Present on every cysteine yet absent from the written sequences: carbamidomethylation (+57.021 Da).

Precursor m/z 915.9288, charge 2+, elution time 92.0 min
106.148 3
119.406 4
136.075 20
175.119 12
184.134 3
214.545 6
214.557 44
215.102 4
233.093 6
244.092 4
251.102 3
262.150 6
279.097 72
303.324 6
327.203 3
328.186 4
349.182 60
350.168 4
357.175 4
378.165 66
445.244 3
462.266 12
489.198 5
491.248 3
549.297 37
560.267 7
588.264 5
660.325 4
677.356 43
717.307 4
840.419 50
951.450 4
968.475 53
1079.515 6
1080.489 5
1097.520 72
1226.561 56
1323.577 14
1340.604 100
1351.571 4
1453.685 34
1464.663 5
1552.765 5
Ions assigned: 175.119: y1, 262.150: y2, 349.182: y3, 462.266: y4, 549.297: y5, 677.356: y6, 840.419: y7, 968.475: y8, 1097.520: y9, 1226.561: y10, 1340.604: y11, 1453.685: y12, 1552.765: y13, 279.097: b2, 378.165: b3, 491.248: b4, 660.325: y6-NH3, 951.450: y8-NH3, 1079.515: y9-H2O, 1080.489: y9-NH3, 1323.577: y11-NH3, 588.264: b5-NH3, 717.307: b6-NH3, 1351.571: b11-H2O, 1464.663: b12-H2O, 251.102: a2, 350.168: a3, 215.102: internal DV, 244.092: internal NE, 327.203: internal VLN, 328.186: internal DVL, 357.175: internal LNE, 136.075: imm. Y
Peptide call: YDVLNEEQYQSISSR
How sure: 99%
Modified residues: none | Chemical formula: C78H119N21O30 | Theoretical neutral mass: 1829.8432 Da | Order not fixed by the main ion series: Y1-D2

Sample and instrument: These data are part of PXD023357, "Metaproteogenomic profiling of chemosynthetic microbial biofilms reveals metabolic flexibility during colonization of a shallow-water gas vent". Conditions of this sample: organism: microbial mat metagenome (Epsilon- and Gammaproteobacteria); material: filamentous microbial biofilm; setting: shallow-water marine gas vent, about 3 m depth; extract: total protein, Laemmli buffer and urea, in-gel trypsin digest; method: label-free nanoLC-MS/MS, C18, Q Exactive HF, data-dependent acquisition. The protein sample was treated with trypsin for digestion.